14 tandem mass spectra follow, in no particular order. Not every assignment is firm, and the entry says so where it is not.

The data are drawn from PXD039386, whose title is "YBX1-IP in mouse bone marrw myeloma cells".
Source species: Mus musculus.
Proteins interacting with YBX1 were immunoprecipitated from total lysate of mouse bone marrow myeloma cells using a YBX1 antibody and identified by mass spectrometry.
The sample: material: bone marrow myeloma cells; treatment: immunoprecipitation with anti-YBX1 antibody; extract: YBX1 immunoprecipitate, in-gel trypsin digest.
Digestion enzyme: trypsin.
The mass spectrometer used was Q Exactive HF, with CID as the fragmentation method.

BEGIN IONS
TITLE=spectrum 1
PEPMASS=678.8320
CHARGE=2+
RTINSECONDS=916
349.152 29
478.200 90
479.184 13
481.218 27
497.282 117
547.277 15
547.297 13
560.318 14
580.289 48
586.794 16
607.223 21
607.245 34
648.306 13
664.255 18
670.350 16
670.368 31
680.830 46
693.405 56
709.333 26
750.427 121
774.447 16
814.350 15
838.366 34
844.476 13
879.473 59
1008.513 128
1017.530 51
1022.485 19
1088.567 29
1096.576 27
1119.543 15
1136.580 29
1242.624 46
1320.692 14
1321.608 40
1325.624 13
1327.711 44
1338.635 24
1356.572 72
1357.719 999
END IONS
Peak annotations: 497.28 [y4] | 693.41 [y6 +PV] | 750.43 [y7 +G] | 879.47 [y8 +E] | 1008.51 [y9 +E] | 1136.58 [y10 +Q] | 349.15 [b2 +[+57.0215]-YQ] | 478.20 [b3 +E] | 607.25 [b4 +E] | 664.26 [b5 +G] | 1119.54 [y10-NH3]
Candidate: [+57.0215]-YQEEGPVPQPR
Conf.: 85%

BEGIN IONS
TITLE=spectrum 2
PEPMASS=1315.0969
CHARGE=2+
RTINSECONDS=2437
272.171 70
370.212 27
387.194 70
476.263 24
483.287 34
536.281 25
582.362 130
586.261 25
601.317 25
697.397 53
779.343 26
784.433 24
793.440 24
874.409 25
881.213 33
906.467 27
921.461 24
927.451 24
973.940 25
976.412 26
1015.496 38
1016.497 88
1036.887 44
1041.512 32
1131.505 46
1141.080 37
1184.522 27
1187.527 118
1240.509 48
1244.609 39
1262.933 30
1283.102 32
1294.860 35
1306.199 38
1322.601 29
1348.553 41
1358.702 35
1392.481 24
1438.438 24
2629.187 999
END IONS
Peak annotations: 272.17 [y2 +PR] | 387.19 [y3 +D] | 1187.53 [y9] | 370.21 [b4] | 483.29 [b5 +L] | 582.36 [b6 +V] | 697.40 [b7 +D] | 784.43 [b8 +S] | 1015.50 [b10 +C[+57.0215]A] | 2629.19 [precursor]
Candidate: [+57.0215]-ALGALVDSC[+57.0215]APGLC[+57.0215]PDWESWDPR
Conf.: 40%

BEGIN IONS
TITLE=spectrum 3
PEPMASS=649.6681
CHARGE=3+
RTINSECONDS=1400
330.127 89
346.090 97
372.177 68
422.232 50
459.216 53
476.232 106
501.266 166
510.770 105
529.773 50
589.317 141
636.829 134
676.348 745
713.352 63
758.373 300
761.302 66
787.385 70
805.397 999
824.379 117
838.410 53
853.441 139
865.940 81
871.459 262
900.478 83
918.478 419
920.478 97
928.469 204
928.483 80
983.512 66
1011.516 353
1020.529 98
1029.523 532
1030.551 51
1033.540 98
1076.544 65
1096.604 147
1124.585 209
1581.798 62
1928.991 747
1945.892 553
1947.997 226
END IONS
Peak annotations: 476.23 [y4] | 589.32 [y5 +L] | 676.35 [y6 +S] | 805.40 [y7 +E] | 918.48 [y8 +I] | 1076.54 [y10 +GT] | 758.37 [b6] | 871.46 [b7 +L] | 928.47 [b8 +G] | 1029.52 [b9 +T] | 459.22 [y4-NH3] | 787.39 [y7-H2O] | 900.48 [y8-H2O] | 501.27 [y9-H2O++] | 529.77 [y10-H2O++] | 853.44 [b7-H2O] | 1011.52 [b9-H2O] | 1124.59 [b10-H2O] | 330.13 [int(VDD)] | 346.09 [int(DDD)] | 372.18 [int(LEE)]
Candidate: [+57.0215]-KKVDDDLGTIESLEEAK
Conf.: 30%
Alternatives: KK[+57.0215]VDDDLGTIESLEEAK (prob. 15%); K[+57.0215]KVDDDLGTIESLEEAK (prob. 10%); KKVDDD[+57.0215]LGTIESLEEAK (prob. 5%)

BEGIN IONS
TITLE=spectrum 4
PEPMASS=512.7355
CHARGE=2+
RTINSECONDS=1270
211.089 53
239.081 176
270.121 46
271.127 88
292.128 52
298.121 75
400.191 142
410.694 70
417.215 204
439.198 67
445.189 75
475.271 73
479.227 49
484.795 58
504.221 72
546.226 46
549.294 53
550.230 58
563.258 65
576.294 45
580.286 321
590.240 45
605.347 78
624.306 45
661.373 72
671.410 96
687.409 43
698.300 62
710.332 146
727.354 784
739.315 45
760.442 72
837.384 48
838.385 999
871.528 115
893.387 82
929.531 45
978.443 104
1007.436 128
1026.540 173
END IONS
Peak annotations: 580.29 [y4] | 727.35 [y5 +F] | 838.39 [y6 +Q[-17.0265]] | 298.12 [b2 +WQ[-17.0265]] | 445.19 [b3 +F] | 400.19 [y3-NH3] | 563.26 [y4-NH3] | 710.33 [y5-NH3] | 590.24 [b4-H2O] | 270.12 [a2] | 504.22 [precursor-NH3++] | 292.13 [int(YQ)] | 439.20 [int(FYQ)] | 550.23 [int(Q[-17.0265]FYQ)]
Candidate: WQ[-17.0265]FYQNR
Conf.: 75%

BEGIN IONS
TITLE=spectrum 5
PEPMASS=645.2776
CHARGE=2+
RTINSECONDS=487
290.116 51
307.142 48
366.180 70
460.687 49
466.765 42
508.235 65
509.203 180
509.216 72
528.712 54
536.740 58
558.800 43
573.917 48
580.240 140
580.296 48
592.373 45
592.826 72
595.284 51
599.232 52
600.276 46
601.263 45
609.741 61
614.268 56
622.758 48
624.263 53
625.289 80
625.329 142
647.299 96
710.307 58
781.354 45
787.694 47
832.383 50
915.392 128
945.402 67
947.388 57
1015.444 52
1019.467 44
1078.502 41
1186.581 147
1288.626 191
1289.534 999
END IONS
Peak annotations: 307.14 [y2 +C[+57.0215]K] | 509.20 [y4 +SD] | 580.24 [y5 +A] | 1015.44 [y9] | 508.24 [y9++] | 536.74 [y10++ +G] | 710.31 [b7] | 781.35 [b8 +A] | 290.12 [y2-NH3] | 1289.53 [precursor]
Candidate: C[+57.0215]GGAGH[+57.0215]IASDC[+57.0215]K
Conf.: 20%
Alternatives: [+57.0215]-C[+57.0215]GGAGHIASDC[+57.0215]K (prob. 15%)

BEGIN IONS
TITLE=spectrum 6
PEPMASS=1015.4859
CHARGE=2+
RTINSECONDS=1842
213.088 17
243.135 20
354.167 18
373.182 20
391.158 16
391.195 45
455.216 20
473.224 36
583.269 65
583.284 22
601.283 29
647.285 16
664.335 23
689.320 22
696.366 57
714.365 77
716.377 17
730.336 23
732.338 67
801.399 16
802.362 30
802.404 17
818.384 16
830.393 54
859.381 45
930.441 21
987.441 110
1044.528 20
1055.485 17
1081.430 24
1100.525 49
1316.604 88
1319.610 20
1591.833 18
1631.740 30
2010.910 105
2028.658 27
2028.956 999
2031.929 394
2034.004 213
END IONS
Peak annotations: 391.20 [y3 +SER] | 730.34 [y6 +D[-18.0106]LE] | 859.38 [y7 +E] | 987.44 [y8 +Q] | 1100.53 [y9 +L] | 1316.60 [y11 +SE] | 243.14 [b2 +EL] | 473.22 [b4 +ET] | 601.28 [b5 +Q] | 714.37 [b6 +I] | 801.40 [b7 +S] | 930.44 [b8 +E] | 373.18 [y3-H2O] | 354.17 [b3-H2O] | 455.22 [b4-H2O] | 583.27 [b5-H2O] | 696.37 [b6-H2O]
Candidate: ELETQISELQED[-18.0106]LESER
Conf.: 45%
Alternatives: ELETQISELQEDLE[-18.0106]SER (prob. 30%); ELETQISELQEDLES[-18.0106]ER (prob. 5%)

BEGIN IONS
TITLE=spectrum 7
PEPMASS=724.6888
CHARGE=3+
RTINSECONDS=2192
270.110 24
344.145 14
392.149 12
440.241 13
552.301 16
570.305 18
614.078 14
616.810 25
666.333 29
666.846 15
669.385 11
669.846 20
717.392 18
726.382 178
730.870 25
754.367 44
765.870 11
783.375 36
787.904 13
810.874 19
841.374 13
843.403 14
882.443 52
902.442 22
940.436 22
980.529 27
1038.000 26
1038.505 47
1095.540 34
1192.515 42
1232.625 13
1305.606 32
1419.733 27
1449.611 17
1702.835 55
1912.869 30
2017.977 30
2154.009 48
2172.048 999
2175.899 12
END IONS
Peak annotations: 552.30 [y4] | 754.37 [y6 +SD] | 980.53 [y8 +LL] | 1095.54 [y9 +D] | 1232.63 [y10 +H] | 616.81 [y10++] | 666.33 [y11++ +V] | 730.87 [y12++ +E] | 1702.84 [y14 +NQ] | 902.44 [y15++ +T] | 2017.98 [y17 +DV] | 1038.00 [y18++ +G] | 270.11 [b3 +PGD] | 841.37 [b8] | 940.44 [b9 +V] | 1192.52 [b11 +HD] | 1305.61 [b12 +L] | 810.87 [b15++ +LSD] | 1912.87 [b17 +YE] | 843.40 [y14-NH3++] | 2172.05 [precursor] | 1038.51 [y18++ isotope]
Candidate: PGDVTNQEVHDLLSDYELK
Conf.: 99%

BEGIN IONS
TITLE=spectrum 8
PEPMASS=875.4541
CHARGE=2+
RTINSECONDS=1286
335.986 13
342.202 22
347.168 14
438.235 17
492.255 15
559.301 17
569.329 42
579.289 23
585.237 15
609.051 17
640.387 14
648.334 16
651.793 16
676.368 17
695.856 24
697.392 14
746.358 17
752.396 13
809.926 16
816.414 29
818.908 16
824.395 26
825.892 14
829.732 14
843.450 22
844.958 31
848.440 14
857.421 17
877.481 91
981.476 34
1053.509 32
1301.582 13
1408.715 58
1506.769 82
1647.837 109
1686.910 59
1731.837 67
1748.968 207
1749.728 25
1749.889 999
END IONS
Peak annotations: 579.29 [y4] | 1053.51 [y8] | 1408.72 [y11 +NLQ] | 818.91 [y13++ +EV] | 342.20 [b3 +LEV] | 569.33 [b5 +NL] | 697.39 [b6 +Q] | 695.86 [y11-H2O++] | 438.24 [b4-H2O] | 843.45 [precursor-CH4SO++] | 1749.89 [precursor]
Candidate: LEVNLQAM[+15.9949]K[+57.0215]AQFER
Conf.: 35%

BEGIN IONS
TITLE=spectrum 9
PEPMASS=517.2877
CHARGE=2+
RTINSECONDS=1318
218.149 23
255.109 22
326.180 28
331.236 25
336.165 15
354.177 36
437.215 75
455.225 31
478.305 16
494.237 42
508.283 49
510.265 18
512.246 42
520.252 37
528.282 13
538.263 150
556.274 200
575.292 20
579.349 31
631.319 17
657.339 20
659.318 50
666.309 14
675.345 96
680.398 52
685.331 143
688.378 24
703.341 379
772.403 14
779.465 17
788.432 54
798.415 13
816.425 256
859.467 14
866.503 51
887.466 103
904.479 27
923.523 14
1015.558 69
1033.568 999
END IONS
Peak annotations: nothing assigned
Candidate: unknown

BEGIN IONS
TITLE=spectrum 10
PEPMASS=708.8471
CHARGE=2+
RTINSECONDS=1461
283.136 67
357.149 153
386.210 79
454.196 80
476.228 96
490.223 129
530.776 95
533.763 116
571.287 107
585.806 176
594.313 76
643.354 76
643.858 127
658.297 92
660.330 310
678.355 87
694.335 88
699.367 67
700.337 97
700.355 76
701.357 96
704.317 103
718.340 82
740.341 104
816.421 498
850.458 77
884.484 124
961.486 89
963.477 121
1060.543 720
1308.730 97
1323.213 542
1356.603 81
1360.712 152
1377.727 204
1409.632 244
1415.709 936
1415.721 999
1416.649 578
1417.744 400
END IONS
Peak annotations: 490.22 [y4] | 660.33 [y6 +GL] | 816.42 [y8 +GV] | 963.48 [y9 +F] | 1060.54 [y10 +P] | 530.78 [y10++] | 357.15 [b3 +[+57.0215]-GNQ] | 454.20 [b4 +P] | 658.30 [b6 +FG] | 585.81 [y11-H2O++] | 740.34 [b7-NH3] | 700.34 [precursor-NH3++]
Candidate: [+57.0215]-GNQPFGVGLEDAR
Conf.: 65%

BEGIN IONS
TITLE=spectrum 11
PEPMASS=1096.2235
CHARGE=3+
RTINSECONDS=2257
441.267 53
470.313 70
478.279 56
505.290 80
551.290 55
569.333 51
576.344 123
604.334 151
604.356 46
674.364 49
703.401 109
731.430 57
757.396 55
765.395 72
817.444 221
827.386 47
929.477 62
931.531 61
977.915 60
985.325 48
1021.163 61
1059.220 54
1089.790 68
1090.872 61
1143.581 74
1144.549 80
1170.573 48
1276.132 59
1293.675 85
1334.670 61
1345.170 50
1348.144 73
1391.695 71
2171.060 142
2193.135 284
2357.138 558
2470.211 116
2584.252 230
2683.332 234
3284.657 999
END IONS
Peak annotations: 470.31 [y4] | 731.43 [y6 +NF] | 2171.06 [y20] | 2357.14 [y22 +AD] | 2470.21 [y23 +I] | 2584.25 [y24 +N] | 2683.33 [y25 +V] | 1391.70 [y26++ +V] | 604.33 [b5] | 703.40 [b6 +V] | 817.44 [b7 +N] | 1170.57 [y22-NH3++]
Candidate: LLDYVVNIADSN[+0.9840]GNTALHYSVSHANFPVVR
Conf.: 55%
Alternatives: LLDYVVNIADSNGN[+0.9840]TALHYSVSHANFPVVR (prob. 10%)

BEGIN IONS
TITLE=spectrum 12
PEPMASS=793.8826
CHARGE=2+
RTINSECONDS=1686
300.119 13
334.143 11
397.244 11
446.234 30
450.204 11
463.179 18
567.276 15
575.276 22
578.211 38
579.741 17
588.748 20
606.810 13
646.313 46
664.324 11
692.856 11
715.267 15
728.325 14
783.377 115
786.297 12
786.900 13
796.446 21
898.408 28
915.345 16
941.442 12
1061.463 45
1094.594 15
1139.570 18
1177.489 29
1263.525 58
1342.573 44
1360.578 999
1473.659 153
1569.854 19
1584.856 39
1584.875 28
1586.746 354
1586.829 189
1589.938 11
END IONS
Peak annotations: 446.23 [y4] | 575.28 [y5 +E] | 646.31 [y6 +A] | 783.38 [y7 +H] | 898.41 [y8 +D] | 1061.46 [y9 +Y] | 588.75 [y10++ +D] | 1263.53 [y11 +S] | 1360.58 [y12 +P] | 1473.66 [y13 +L] | 941.44 [b8] | 579.74 [y10-H2O++] | 1342.57 [y12-H2O] | 728.33 [y13-H2O++] | 1586.75 [precursor] | 300.12 [int(PSD)] | 463.18 [int(PSDY)] | 578.21 [int(PSDYD)] | 715.27 [int(PSDYDH)]
Candidate: ILPSDYDHAEAEAR
Conf.: 99%

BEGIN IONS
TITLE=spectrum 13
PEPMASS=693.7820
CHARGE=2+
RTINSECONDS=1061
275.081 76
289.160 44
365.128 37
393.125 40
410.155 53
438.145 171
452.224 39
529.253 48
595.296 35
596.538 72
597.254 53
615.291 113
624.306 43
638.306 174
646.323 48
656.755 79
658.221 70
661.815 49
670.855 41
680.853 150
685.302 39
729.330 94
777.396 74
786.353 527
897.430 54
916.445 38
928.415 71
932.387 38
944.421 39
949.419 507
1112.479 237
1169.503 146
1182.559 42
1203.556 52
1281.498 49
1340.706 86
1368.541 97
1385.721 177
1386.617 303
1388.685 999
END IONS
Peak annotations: 289.16 [y3 +GGR] | 452.22 [y4 +Y] | 615.29 [y5 +Y] | 729.33 [y6 +N] | 786.35 [y7 +G] | 949.42 [y8 +Y] | 1112.48 [y9 +Y] | 1169.50 [y10 +G] | 275.08 [b2 +[+57.0215]-C[+57.0215]G] | 438.15 [b3 +Y] | 658.22 [b5 +YG] | 932.39 [y8-NH3] | 410.16 [a3]
Candidate: [+57.0215]-C[+57.0215]GYYGNYYGGR
Conf.: 90%

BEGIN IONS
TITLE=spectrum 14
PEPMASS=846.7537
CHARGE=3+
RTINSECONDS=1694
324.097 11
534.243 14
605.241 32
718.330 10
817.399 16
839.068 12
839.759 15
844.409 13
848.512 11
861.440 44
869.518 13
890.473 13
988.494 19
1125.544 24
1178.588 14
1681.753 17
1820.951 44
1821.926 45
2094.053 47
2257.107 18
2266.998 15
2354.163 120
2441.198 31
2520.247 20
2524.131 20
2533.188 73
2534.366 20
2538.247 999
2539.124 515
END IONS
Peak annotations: 988.49 [y8] | 1125.54 [y9 +H] | 861.44 [y15++] | 1820.95 [y16 +V] | 2094.05 [y18 +C[+57.0215]I] | 2257.11 [y19 +Y] | 2354.16 [y20 +P] | 2441.20 [y21 +S] | 605.24 [b5] | 718.33 [b6 +I] | 817.40 [b7 +V] | 2538.25 [precursor]
Candidate: PSPYC[+57.0215]IVAPDTVIHC[+57.0215]EGEPIKR
Conf.: 90%